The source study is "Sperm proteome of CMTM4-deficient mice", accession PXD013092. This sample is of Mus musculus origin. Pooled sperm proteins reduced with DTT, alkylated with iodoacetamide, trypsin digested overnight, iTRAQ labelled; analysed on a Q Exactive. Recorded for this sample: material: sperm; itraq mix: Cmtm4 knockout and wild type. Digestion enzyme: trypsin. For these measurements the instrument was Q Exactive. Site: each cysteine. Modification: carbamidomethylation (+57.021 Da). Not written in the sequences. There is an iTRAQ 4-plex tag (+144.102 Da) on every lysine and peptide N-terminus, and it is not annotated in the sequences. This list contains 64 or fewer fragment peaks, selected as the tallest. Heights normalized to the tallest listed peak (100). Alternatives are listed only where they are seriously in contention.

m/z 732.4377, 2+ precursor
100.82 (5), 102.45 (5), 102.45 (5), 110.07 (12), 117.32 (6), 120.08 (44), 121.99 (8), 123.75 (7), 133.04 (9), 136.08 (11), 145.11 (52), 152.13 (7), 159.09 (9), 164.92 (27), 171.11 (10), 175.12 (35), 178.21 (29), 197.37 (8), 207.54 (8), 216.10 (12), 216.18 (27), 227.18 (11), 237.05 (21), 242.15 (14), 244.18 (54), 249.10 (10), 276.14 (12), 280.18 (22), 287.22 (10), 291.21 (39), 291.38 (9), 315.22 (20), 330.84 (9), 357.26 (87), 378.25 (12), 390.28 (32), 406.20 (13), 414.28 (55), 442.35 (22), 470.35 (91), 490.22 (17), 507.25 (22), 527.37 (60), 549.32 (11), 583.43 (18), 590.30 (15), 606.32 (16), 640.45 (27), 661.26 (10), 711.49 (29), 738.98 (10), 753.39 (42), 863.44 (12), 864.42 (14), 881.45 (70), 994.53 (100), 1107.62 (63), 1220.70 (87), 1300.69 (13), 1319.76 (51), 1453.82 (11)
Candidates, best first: {"VLLLQFVTGSSR": "high"}
Modifications: only the fixed ones | Molecular formula: C64[13C]3H114N17[15N]O18 | Share of listed intensity explained: 60% | Source protein: E3 ubiquitin-protein ligase HACE1 (Hace1, Q3U0D9) | Species: Mus musculus | Observed mass: 1462.861 Da | Order taken from the database: G9-S11
Interpreted peaks: 120.08 [imm. F]; 145.11 [cleaved tag]; 175.12 [y(1)]; 216.18 [a(1)]; 227.18 [internal LL]; 242.15 [internal LQ]; 244.18 [b(1)]; 276.14 [internal QF]; 357.26 [b(2)]; 406.20 [y(4)]; 442.35 [a(3)]; 470.35 [b(3)]; 490.22 [y(5)-NH3]; 507.25 [y(5)]; 583.43 [b(4)]; 606.32 [y(6)]; 711.49 [b(5)]; 753.39 [y(7)]; 863.44 [y(8)-H2O]; 864.42 [y(8)-NH3]; 881.45 [y(8)]; 994.53 [y(9)]; 1107.62 [y(10)]; 1220.70 [y(11)]